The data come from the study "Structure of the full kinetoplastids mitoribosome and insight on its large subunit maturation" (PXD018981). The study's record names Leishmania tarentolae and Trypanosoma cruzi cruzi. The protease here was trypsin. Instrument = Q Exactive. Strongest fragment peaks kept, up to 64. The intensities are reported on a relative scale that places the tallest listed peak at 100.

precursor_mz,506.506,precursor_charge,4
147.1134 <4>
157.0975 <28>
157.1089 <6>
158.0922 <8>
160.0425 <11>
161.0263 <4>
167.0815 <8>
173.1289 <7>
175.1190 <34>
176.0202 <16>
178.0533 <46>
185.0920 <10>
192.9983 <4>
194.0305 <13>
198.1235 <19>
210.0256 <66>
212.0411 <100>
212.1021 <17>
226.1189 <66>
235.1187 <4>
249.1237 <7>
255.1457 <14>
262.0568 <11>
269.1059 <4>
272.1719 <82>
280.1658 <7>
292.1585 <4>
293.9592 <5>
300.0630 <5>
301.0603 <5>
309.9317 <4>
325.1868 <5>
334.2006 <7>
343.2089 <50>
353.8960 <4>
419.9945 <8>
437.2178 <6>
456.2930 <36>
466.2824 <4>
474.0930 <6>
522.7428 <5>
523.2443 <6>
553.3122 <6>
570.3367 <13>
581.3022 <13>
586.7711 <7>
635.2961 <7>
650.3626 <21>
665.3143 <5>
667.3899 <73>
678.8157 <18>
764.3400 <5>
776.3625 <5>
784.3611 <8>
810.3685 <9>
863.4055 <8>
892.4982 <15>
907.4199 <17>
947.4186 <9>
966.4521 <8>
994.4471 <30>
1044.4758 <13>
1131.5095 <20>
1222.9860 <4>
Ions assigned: 157.0975 (a2+), 157.1089 (y1-H2O+), 158.0922 (y1-NH3+), 167.0815 (b2-H2O+), 175.1190 (y1+), 185.0920 (b2+), 198.1235 (internal-PQ-CO), 212.1021 (internal-PN), 226.1189 (internal-PQ), 235.1187 (internal-HP), 255.1457 (y2-NH3+), 269.1059 (internal-MH), 272.1719 (y2+), 325.1868 (internal-PNL), 334.2006 (y6++), 343.2089 (y3+), 437.2178 (internal-PQPN), 456.2930 (y4+), 523.2443 (b13+++), 553.3122 (y5-NH3+), 570.3367 (y5+), 650.3626 (y6-NH3+), 667.3899 (y6+), 678.8157 (b11++), 764.3400 (b6+), 784.3611 (b13++), 863.4055 (b7+), 892.4982 (y8+), 966.4521 (a8+), 994.4471 (b8+), 1131.5095 (b9+)
Suggested sequence: SPYREMVMHPQPNLAPR
Certainty: 99%
Formula: C88H139N27O24S2
Share of listed intensity explained: 59%
Bonds covered: 11 of 16
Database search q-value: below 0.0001
Organism: Leishmania tarentolae
Neutral mass: 2021.995 Da
Residues whose order the peaks leave open: S1-P2, Y3-M6, P10-Q11